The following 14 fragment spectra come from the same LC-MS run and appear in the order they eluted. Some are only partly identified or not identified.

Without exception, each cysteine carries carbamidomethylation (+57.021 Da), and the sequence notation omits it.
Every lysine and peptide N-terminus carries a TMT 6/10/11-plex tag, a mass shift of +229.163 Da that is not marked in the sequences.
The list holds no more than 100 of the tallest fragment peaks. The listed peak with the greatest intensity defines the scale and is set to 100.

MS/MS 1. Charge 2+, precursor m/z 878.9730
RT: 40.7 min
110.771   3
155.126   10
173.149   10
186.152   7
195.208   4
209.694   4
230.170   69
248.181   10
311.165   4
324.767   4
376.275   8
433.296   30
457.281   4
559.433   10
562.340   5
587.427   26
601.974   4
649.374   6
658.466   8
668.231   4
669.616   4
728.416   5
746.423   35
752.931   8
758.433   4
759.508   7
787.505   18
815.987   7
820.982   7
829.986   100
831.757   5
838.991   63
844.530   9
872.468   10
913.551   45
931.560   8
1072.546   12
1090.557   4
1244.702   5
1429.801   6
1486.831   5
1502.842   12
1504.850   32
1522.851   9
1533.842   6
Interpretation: KAEGS(ph)PSEGK
Confidence: 99%
Mass error: -3.5 ppm | Explained intensity: 63% | Measured neutral mass: 1755.931 Da | Order taken from the database: none
Annotated peaks: y1 (376.275), y2 (433.296), y3 (562.340), y4 (649.374), y5 (746.423), b1 (587.427), b2 (658.466), b3 (787.505), b4 (844.530), y5-H2O (728.416), y7-H3PO4 (872.468), y9-H3PO4 (1072.546), b5-H3PO4 (913.551), b5-H3PO4(2+) (457.281), b6-H2O (1090.557), a1 (559.433), a3 (759.508), p-H3PO4(2+) (829.986), whole tag (230.170)

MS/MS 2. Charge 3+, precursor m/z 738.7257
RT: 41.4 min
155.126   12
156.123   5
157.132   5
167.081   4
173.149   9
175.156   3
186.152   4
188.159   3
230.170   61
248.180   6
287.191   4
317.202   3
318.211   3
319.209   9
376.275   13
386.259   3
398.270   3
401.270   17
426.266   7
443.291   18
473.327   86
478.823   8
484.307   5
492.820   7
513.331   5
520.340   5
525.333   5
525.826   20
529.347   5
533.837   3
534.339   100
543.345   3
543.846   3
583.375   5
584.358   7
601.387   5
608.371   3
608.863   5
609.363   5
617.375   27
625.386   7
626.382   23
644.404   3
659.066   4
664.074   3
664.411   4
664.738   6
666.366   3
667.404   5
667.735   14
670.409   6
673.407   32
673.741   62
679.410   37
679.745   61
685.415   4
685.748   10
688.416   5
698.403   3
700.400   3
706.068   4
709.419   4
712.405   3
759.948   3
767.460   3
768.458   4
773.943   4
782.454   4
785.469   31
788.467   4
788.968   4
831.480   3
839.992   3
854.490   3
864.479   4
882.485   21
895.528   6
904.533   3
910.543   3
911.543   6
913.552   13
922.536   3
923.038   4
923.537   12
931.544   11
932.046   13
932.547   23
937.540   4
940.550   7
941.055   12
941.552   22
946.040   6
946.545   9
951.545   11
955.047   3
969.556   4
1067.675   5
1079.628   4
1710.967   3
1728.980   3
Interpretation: GRPSKT(ph)PS(ph)PSQPK
Confidence: 98%
Mass error: -1.2 ppm | Explained intensity: 36% | Measured neutral mass: 2213.155 Da | Order taken from the database: P3-K5, T6-S8
Annotated peaks: y1 (376.275), y2 (473.327), y3 (601.387), y4 (688.416), y5 (785.469), b1 (287.191), b2 (443.291), b5(2+) (492.820), y3-H2O (583.375), y3-NH3 (584.358), y4-H2O (670.409), y5-H2O (767.460), y6-H3PO4 (854.490), y7-H3PO4 (951.545), b2-NH3 (426.266), b4-H2O (609.363), b5-NH3(2+) (484.307), b6-H3PO4 (1067.675), b6-H3PO4(2+) (534.339), b8-H3PO4(2+) (666.366), p-H3PO4(3+) (706.068), whole tag (230.170)

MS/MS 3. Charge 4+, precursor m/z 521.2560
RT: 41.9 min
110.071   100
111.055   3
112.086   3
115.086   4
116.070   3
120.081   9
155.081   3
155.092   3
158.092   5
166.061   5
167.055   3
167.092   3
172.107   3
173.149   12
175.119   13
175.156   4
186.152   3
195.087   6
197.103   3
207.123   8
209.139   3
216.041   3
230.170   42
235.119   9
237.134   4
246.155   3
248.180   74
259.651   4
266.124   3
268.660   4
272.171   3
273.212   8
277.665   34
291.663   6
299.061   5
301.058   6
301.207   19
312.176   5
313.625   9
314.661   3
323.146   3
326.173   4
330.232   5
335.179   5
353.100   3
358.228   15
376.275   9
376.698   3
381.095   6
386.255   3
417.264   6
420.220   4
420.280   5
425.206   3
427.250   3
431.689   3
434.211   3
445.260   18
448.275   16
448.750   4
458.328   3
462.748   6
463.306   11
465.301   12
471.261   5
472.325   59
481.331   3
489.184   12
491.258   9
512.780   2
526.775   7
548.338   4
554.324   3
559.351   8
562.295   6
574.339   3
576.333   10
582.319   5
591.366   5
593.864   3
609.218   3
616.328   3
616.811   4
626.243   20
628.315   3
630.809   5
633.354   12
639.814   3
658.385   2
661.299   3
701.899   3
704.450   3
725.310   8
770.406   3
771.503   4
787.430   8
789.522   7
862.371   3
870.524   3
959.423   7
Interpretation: AFQGPGHQAPHVHY(ph)AR
Confidence: 99%
Mass error: +0.1 ppm | Explained intensity: 42% | Measured neutral mass: 2080.995 Da | Order taken from the database: P5-G6
Annotated peaks: y1 (175.119), y2 (246.155), y3 (489.184), y4 (626.243), y4(2+) (313.625), y5 (725.310), y6 (862.371), y6(2+) (431.689), y7 (959.423), b1 (301.207), b2 (448.275), b3 (576.333), b4 (633.354), b6 (787.430), b7(2+) (462.748), b8(2+) (526.775), b9(2+) (562.295), y1-NH3 (158.092), y4-NH3 (609.218), b4-NH3 (616.328), b6-NH3 (770.406), a1 (273.212), a2 (420.280), a3 (548.338), internal GHQ (323.146), internal HQAP (434.211), Imm-H (110.071), Imm-R-NH3 (112.086), Imm-F (120.081), Imm-Y(ph) (216.041), whole tag (230.170)

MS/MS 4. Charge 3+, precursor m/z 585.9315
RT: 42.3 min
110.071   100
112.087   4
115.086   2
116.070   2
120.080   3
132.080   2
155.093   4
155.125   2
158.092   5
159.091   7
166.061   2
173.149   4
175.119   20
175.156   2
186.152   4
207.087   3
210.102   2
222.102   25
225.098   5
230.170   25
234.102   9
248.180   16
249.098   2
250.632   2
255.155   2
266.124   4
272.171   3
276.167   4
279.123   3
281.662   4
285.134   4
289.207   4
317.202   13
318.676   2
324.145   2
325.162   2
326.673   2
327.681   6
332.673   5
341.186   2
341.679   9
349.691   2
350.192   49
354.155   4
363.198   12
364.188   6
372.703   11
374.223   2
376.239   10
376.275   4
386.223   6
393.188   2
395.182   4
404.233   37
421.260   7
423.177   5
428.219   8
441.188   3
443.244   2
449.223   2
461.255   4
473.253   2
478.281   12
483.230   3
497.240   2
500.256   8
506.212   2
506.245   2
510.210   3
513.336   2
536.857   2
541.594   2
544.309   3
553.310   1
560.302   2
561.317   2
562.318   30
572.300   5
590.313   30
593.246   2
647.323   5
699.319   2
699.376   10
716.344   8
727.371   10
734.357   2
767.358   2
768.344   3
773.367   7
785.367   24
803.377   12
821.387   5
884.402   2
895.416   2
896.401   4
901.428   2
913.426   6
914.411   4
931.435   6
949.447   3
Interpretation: SSWHQS(ph)SFHSTR
Confidence: 70%
Next best: SSWHQSS(ph)FHSTR - 30%
Measured neutral mass: 1754.773 Da
Annotated peaks, taking the likeliest candidate: y1 (175.119), y2 (276.167), y3 (363.198), y4 (500.256), y4(2+) (250.632), y5 (647.323), y6 (734.357), b1 (317.202), b2 (404.233), b3 (590.313), b4 (727.371), b4(2+) (364.188), b5(2+) (428.219), y1-NH3 (158.092), y4-NH3 (483.230), y6-H2O (716.344), y7-H3PO4 (803.377), y8-H3PO4 (931.435), b2-H2O (386.223), b3-H2O (572.300), b7-H3PO4(2+) (506.245), a1 (289.207), a2 (376.239), a3 (562.318), a4 (699.376), internal HS-H2O (207.087), internal HS (225.098), internal HQ (266.124), internal FH (285.134), internal WH (324.145), Imm-H (110.071), Imm-R-NH3 (112.087), Imm-F (120.080), Imm-W (159.091), whole tag (230.170)

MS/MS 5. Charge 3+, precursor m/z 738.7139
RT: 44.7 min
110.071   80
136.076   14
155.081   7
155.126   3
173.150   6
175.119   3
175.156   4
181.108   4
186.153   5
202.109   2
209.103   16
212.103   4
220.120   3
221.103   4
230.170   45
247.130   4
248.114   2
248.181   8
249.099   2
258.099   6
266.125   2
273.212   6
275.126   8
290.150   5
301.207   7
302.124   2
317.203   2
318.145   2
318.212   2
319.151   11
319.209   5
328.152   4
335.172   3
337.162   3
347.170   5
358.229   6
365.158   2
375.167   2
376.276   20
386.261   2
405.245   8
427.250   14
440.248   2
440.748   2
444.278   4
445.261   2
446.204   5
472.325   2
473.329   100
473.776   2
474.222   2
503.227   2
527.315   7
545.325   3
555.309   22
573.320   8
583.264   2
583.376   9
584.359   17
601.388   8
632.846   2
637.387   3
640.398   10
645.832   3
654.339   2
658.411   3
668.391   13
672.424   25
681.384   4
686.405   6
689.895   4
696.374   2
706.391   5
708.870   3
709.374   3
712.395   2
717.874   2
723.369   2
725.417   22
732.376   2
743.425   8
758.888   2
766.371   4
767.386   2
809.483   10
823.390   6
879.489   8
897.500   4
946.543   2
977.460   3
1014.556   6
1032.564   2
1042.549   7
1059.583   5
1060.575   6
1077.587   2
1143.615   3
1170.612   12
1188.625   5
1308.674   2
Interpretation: AGS(ph)QLGPGYQHHAQPK
Confidence: 99%
Mass error: +2.3 ppm | Explained intensity: 70% | Measured neutral mass: 2213.120 Da | Order taken from the database: S3-L5, P7-G8, Y9-Q10
Annotated peaks: y1 (376.276), y2 (473.329), y3 (601.388), y4 (672.424), y5 (809.483), y5(2+) (405.245), y6 (946.543), y6(2+) (473.776), y10(2+) (696.374), b1 (301.207), b2 (358.229), b5 (766.371), b6 (823.390), b8 (977.460), y3-H2O (583.376), y3-NH3 (584.359), b3-H3PO4 (427.250), b4-H3PO4 (555.309), b5-H3PO4 (668.391), b6-H3PO4 (725.417), b8-H3PO4 (879.489), b9-H3PO4 (1042.549), b10-H3PO4 (1170.612), b11-H3PO4(2+) (654.339), a1 (273.212), internal GP (155.081), internal HA-CO (181.108), internal HA (209.103), internal GPG (212.103), internal HH-CO (247.130), internal QH (266.125), internal HH (275.126), internal PGY (318.145), internal HAQ (337.162), internal GPGY (375.167), internal PGYQ (446.204), internal QHHA (474.222), internal PGYQH (583.264), Imm-H (110.071), Imm-Y (136.076), whole tag (230.170)

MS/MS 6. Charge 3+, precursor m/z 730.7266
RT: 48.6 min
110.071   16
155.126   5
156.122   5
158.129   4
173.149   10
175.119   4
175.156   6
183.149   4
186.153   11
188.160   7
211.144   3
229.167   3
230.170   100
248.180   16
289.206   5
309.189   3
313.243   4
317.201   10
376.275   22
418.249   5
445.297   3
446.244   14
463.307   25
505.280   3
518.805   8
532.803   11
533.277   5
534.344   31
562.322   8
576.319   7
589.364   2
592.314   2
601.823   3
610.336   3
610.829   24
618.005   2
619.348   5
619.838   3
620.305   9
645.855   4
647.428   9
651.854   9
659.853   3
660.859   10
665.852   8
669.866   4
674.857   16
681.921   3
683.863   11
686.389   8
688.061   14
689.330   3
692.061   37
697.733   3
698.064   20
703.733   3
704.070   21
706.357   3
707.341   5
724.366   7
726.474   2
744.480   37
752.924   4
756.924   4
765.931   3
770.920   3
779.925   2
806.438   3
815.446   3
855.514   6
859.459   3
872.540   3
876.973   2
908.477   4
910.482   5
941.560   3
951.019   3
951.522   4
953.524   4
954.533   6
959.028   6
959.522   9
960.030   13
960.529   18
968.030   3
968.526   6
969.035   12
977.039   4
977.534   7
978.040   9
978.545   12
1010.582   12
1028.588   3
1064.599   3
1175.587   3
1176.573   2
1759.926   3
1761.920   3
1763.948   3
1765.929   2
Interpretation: SESSSKSS(ph)QPLASK
Confidence: 95%
Mass error: +1.4 ppm | Explained intensity: 46% | Measured neutral mass: 2189.158 Da | Order taken from the database: none
Annotated peaks: y1 (376.275), y2 (463.307), y3 (534.344), y4 (647.428), y5 (744.480), y6 (872.540), b1 (317.201), b2 (446.244), b3 (533.277), b4 (620.305), b5 (707.341), b6 (1064.599), b6(2+) (532.803), b7(2+) (576.319), y2-H2O (445.297), y5-H2O (726.474), y6-NH3 (855.514), y7-H3PO4 (941.560), y8-H3PO4 (1028.588), b5-H2O (689.330), b8-H3PO4(2+) (610.829), b9-H3PO4(2+) (674.857), b11-H3PO4(2+) (779.925), b12-H3PO4(2+) (815.446), a1 (289.206), a2 (418.249), a3 (505.280), a4 (592.314), p-H3PO4(3+) (698.064), whole tag (230.170)

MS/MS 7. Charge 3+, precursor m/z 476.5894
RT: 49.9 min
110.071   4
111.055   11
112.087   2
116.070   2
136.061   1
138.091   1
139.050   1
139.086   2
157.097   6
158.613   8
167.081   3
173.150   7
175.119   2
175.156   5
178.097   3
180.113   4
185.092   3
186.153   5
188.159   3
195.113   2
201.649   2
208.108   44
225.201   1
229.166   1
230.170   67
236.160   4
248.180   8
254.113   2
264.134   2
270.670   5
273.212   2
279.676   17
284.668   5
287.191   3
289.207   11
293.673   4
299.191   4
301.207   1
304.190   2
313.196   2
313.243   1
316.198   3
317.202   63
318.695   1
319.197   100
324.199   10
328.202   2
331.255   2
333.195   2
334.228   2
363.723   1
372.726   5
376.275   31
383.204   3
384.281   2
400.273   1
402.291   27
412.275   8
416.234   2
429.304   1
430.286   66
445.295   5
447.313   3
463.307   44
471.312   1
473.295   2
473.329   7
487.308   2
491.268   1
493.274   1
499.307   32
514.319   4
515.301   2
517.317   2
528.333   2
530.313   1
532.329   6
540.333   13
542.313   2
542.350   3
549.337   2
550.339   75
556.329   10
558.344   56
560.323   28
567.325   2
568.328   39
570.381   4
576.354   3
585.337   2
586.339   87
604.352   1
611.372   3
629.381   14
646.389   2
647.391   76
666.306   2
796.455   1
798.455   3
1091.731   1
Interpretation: SLSS(ph)PPSSK
Confidence: 95%
Mass error: -0.8 ppm | Explained intensity: 56% | Measured neutral mass: 1426.746 Da | Order taken from the database: none
Annotated peaks: y1 (376.275), y2 (463.307), y3 (550.339), y4 (647.391), y4(2+) (324.199), y5(2+) (372.726), b1 (317.202), b2 (430.286), b3 (517.317), y2-H2O (445.295), y3-H2O (532.329), y4-H2O (629.381), y5-H2O(2+) (363.723), b2-H2O (412.275), b3-H2O (499.307), b4-H3PO4 (586.339), b4-H2O (666.306), a1 (289.207), a2 (402.291), internal PS-CO (157.097), internal PS-H2O (167.081), internal PS (185.092), internal PP (195.113), whole tag (230.170)

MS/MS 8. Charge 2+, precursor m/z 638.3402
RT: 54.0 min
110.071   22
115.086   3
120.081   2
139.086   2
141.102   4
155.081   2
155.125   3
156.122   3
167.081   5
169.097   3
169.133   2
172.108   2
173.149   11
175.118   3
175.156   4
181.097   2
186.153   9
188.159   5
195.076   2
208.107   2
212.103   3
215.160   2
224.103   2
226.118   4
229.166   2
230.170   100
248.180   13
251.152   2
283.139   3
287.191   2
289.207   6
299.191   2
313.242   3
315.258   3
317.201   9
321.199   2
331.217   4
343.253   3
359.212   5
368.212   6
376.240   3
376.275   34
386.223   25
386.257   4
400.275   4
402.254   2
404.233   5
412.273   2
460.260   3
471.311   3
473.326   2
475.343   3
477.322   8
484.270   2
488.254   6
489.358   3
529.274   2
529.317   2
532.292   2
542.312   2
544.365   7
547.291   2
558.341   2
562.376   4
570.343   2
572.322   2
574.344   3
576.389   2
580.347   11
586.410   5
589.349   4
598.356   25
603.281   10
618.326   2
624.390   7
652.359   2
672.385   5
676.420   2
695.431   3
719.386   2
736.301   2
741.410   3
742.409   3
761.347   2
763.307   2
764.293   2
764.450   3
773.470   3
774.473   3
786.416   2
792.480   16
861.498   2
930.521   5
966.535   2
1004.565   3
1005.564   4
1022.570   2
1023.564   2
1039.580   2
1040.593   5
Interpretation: SS(ph)PAFTK
Confidence: 98%
Mass error: -1.5 ppm | Explained intensity: 39% | Measured neutral mass: 1274.666 Da | Order taken from the database: none
Annotated peaks: y1 (376.275), y2 (477.322), y3 (624.390), y4 (695.431), y5 (792.480), b1 (317.201), y5-H2O (774.473), y6-H3PO4 (861.498), b2-H3PO4 (386.223), a1 (289.207), p-H3PO4(2+) (589.349), Imm-F (120.081), whole tag (230.170)

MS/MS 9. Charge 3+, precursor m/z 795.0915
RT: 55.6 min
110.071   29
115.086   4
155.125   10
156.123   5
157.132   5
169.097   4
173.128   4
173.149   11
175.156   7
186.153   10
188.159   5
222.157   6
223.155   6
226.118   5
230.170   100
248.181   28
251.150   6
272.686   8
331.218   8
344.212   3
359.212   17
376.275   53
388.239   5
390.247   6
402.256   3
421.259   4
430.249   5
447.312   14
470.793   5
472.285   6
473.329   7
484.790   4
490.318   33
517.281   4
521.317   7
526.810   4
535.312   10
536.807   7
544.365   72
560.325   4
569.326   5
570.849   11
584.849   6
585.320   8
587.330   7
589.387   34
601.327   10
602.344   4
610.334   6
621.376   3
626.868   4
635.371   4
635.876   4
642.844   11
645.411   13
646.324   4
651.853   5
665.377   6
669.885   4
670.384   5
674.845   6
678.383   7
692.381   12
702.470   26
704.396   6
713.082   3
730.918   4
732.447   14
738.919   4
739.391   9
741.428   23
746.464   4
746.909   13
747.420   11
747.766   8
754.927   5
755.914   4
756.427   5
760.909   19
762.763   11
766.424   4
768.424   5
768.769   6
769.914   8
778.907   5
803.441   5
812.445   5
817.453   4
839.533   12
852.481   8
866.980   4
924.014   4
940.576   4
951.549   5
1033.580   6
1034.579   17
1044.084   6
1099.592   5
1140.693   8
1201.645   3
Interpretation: ESRPGLVTVTS(ph)SQSTPAK
Confidence: 65%
Next best: ESRPGLVTVT(ph)SSQSTPAK - 20%; ESRPGLVTVTSS(ph)QSTPAK - 15%
Measured neutral mass: 2382.253 Da
Annotated peaks, taking the likeliest candidate: y1 (376.275), y2 (447.312), y3 (544.365), y3(2+) (272.686), y4 (645.411), y5 (732.447), b1 (359.212), b3 (602.344), b7(2+) (484.790), b8(2+) (535.312), b9(2+) (584.849), b10(2+) (635.371), b3-NH3 (585.320), b5-NH3 (739.391), b6-NH3 (852.481), b7-NH3 (951.549), b11-H3PO4(2+) (669.885), a1 (331.218), whole tag (230.170), b10(2+) 13C (635.876), b11-H3PO4(2+) 13C (670.384)

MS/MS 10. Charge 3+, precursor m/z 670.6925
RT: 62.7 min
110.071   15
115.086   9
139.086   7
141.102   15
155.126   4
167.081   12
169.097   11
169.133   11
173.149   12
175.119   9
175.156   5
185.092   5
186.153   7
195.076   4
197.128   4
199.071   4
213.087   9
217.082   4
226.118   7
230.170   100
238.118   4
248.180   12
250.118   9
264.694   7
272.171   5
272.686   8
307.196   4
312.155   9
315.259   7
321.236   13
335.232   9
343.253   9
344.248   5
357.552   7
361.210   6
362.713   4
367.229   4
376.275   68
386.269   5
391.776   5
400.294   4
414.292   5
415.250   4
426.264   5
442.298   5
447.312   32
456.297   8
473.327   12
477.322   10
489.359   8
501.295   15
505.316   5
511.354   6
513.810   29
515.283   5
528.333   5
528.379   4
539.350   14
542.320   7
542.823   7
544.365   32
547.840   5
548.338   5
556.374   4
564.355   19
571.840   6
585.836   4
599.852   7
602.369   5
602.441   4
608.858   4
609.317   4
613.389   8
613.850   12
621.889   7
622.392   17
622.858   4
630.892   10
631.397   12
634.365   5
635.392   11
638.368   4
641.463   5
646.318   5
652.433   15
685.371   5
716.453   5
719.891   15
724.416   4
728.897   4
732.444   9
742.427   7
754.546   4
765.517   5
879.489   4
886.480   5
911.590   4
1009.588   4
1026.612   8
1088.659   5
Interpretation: RGILLEDGSES(ph)PAK
Confidence: 80%
Next best: RGILLEDGS(ph)ESPAK - 20%
Measured neutral mass: 2009.056 Da
Annotated peaks, taking the likeliest candidate: y1 (376.275), y2 (447.312), y3 (544.365), y3(2+) (272.686), b1 (386.269), b3 (556.374), b4(2+) (335.232), b5(2+) (391.776), b6 (911.590), b6(2+) (456.297), b7 (1026.612), b7(2+) (513.810), b8(2+) (542.320), b9(2+) (585.836), y4-H3PO4 (613.389), y4-H3PO4(2+) (307.196), y5-H3PO4 (742.427), y7-H3PO4 (886.480), b2-NH3 (426.264), b3-NH3 (539.350), b4-NH3 (652.433), b5-NH3 (765.517), b7-NH3 (1009.588), a3 (528.379), whole tag (230.170), b8(2+) 13C (542.823)

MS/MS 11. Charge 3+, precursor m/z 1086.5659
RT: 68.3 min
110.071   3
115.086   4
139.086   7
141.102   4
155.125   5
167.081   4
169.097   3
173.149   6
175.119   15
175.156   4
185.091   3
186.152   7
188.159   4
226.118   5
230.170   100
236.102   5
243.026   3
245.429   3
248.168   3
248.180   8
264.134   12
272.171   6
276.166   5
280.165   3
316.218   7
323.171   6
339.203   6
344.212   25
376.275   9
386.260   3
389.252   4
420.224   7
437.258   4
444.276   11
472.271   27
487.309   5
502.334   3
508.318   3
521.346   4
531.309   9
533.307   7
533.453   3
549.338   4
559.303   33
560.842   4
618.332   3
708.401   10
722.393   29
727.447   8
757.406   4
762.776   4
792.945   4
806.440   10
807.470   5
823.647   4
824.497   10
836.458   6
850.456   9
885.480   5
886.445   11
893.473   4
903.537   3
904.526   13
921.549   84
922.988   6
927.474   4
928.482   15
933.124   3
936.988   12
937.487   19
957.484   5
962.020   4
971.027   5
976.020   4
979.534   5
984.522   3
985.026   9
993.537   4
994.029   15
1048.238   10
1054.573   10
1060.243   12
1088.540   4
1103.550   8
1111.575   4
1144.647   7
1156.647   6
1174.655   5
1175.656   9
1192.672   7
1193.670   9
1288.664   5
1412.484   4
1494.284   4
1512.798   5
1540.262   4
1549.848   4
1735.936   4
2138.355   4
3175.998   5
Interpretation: NQSPTEAEKPASSSLPSS(ph)PPPQLLTR
Confidence: 85%
Next best: NQSPTEAEKPASSS(ph)LPSSPPPQLLTR - 5%
Mass error: +0.4 ppm | Explained intensity: 63% | Measured neutral mass: 3256.676 Da | Order taken from the database: P4-T5, E8-K9, P10-A11, P16-S17, P21-Q22
Annotated peaks, taking the likeliest candidate: y1 (175.119), y2 (276.166), y3 (389.252), y4 (502.334), y6 (727.447), y7 (824.497), y8 (921.549), y9 (1088.540), b1 (344.212), b2 (472.271), b3 (559.303), b5 (757.406), b6 (886.445), b7 (957.484), b9(2+) (722.393), b11(2+) (806.440), b13(2+) (893.473), b14(2+) (936.988), b15(2+) (993.537), y7-NH3 (807.470), y8-H2O (903.537), y8-NH3 (904.526), y11-H3PO4 (1174.655), b14-NH3(2+) (928.482), b15-H2O(2+) (984.522), b15-NH3(2+) (985.026), a1 (316.218), a2 (444.276), a3 (531.309), internal PA-CO (141.102), internal SP-H2O (167.081), internal PA (169.097), internal SP (185.091), internal PQ (226.118), internal PPQ (323.171), internal PQL (339.203), internal PPPQ (420.224), internal EK (487.309), internal PPPQL (533.307), internal PPQLL (549.338), whole tag (230.170), b14(2+) 13C (937.487)

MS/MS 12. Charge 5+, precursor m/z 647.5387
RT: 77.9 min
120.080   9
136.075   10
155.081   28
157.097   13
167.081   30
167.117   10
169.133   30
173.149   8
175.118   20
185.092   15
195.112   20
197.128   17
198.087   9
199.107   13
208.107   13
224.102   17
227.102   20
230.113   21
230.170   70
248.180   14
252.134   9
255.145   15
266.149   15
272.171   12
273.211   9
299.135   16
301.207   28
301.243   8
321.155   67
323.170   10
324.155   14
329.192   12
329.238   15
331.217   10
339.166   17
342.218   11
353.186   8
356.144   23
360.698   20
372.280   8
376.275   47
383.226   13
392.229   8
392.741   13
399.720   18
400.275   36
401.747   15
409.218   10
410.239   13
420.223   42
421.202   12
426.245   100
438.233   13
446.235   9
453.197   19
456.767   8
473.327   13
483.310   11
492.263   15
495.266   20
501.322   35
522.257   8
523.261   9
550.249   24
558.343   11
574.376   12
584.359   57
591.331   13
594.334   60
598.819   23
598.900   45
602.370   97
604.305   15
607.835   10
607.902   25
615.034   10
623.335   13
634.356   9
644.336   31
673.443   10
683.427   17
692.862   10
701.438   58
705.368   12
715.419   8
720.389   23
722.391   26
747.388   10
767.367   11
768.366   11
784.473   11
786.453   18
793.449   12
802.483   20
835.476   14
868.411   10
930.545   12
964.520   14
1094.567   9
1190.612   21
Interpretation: AVTTVTQSTPVPGPSVPPPEELQVS(ph)PGPR
Confidence: 99%
Mass error: -0.4 ppm | Explained intensity: 50% | Measured neutral mass: 3232.657 Da | Order taken from the database: S8-S25
Annotated peaks: y1 (175.118), y2 (272.171), y3 (329.192), y4 (426.245), b1 (301.207), b2 (400.275), b3 (501.322), b4 (602.370), b5 (701.438), b6 (802.483), b7 (930.545), y2-NH3 (255.145), y4-NH3 (409.218), y5-H3PO4 (495.266), y6-H3PO4 (594.334), y7-H3PO4 (722.391), y8-H3PO4 (835.476), y9-H3PO4 (964.520), y11-H3PO4 (1190.612), y12-H3PO4(2+) (644.336), y13-H3PO4(2+) (692.862), b3-H2O (483.310), b4-H2O (584.359), b5-H2O (683.427), b6-H2O (784.473), a1 (273.211), a2 (372.280), a3 (473.327), a4 (574.376), a5 (673.443), internal PGP (252.134), internal PPE (324.155), internal PGPS (339.166), internal PEE (356.144), internal PGPSV (438.233), internal PPEE (453.197), internal PPPEE (550.249), whole tag (230.170)

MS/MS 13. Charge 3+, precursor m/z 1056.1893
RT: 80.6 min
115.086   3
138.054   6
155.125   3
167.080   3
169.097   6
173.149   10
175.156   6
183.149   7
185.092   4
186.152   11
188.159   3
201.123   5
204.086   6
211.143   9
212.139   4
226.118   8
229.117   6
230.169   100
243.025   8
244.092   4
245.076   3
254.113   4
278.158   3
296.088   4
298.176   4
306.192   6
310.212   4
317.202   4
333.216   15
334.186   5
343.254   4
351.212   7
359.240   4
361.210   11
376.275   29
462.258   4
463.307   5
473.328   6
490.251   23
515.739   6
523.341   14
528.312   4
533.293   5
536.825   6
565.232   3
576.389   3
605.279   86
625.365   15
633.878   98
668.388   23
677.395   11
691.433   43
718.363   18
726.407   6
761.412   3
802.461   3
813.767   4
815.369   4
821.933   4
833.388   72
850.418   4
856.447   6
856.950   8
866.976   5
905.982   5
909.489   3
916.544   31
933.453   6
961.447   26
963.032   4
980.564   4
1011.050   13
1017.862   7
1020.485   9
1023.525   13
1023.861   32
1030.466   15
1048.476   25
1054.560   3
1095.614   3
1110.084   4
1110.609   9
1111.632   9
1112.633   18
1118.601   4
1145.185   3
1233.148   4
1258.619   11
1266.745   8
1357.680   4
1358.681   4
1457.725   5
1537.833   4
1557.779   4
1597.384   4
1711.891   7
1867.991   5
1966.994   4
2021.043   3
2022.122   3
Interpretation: MEDLDQSPLVSSSDS(ph)PPRPQPAFK
Confidence: 80%
Next best: MEDLDQSPLVS(ph)SSDSPPRPQPAFK - 10%; MEDLDQSPLVSSS(ph)DSPPRPQPAFK - 5%
Measured neutral mass: 3165.546 Da
Annotated peaks, taking the likeliest candidate: y1 (376.275), y2 (523.341), y4 (691.433), y6 (916.544), y7(2+) (536.825), y9 (1266.745), y9(2+) (633.878), b1 (361.210), b2 (490.251), b3 (605.279), b4 (718.363), b5 (833.388), b6 (961.447), b7 (1048.476), b9 (1258.619), b10 (1357.680), y5-NH3 (802.461), y7-NH3(2+) (528.312), y9-NH3(2+) (625.365), y10-H3PO4(2+) (668.388), y12-H3PO4 (1537.833), y14-H3PO4 (1711.891), y14-H3PO4(2+) (856.447), y15-H3PO4(2+) (905.982), y17-H3PO4(2+) (1011.050), y18-H3PO4(2+) (1054.560), y19-H3PO4(2+) (1118.601), b7-H2O (1030.466), a1 (333.216), a2 (462.258), a6 (933.453), a7 (1020.485), p-H3PO4(3+) (1023.525), internal SP-H2O (167.080), internal PA (169.097), internal PL-CO (183.149), internal SP (185.092), internal DL-CO (201.123), internal PL (211.143), internal PQ (226.118), internal DL (229.117), internal DQ (244.092), internal ED (245.076), internal SPL (298.176), internal PLV (310.212), internal PPR (351.212), whole tag (230.169), y14-H3PO4(2+) 13C (856.950), p-H3PO4(3+) 13C (1023.861), b10 13C (1358.681)

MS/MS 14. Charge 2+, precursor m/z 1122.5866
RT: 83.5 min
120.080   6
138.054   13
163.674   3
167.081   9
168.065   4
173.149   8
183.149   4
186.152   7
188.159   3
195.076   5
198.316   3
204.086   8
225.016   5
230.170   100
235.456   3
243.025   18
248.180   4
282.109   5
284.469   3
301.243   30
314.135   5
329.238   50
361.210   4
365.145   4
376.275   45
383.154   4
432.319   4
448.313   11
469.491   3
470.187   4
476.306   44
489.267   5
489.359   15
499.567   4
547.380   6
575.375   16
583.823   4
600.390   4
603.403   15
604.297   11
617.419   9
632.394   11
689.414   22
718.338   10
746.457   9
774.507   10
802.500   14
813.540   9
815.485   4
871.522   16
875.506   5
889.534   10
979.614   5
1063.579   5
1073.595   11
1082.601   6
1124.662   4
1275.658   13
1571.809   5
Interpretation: VFVGGLS(ph)PDTSEEQIK
Confidence: 99%
Mass error: +4.2 ppm | Explained intensity: 68% | Measured neutral mass: 2243.159 Da | Order taken from the database: P8-D9, T10-S11
Annotated peaks: y1 (376.275), y2 (489.359), y3 (617.419), y4 (746.457), y5 (875.506), y7 (1063.579), y9 (1275.658), b1 (329.238), b2 (476.306), b3 (575.375), b4 (632.394), b5 (689.414), b6 (802.500), y3-NH3 (600.390), y13-H3PO4 (1571.809), b7-H3PO4 (871.522), a1 (301.243), a2 (448.313), a3 (547.380), a6 (774.507), p-H3PO4(2+) (1073.595), internal PDT (314.135), Imm-F (120.080), whole tag (230.170)

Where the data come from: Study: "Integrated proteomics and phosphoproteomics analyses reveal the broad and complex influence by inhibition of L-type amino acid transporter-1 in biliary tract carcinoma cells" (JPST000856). Organism of origin: Homo sapiens. Experimental condition: strain: HuCCT1; material: biliary tract cancer cells; extract: IMAC phosphopeptide enrichment. Peptides were produced with trypsin as the protease. Spectra from Q Exactive.